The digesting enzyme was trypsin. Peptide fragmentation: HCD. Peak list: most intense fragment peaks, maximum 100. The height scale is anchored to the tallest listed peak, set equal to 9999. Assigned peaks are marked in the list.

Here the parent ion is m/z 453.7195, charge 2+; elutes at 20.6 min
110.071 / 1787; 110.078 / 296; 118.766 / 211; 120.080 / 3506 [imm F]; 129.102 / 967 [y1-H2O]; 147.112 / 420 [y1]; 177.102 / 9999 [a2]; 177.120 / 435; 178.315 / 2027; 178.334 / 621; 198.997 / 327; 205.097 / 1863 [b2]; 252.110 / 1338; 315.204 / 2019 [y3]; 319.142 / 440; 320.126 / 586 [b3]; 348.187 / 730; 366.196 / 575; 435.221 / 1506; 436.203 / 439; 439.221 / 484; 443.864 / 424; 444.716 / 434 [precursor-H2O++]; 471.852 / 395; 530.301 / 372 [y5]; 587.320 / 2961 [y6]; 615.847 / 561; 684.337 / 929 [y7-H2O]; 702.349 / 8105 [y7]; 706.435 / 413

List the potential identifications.
GFDGTNPAK - 0.99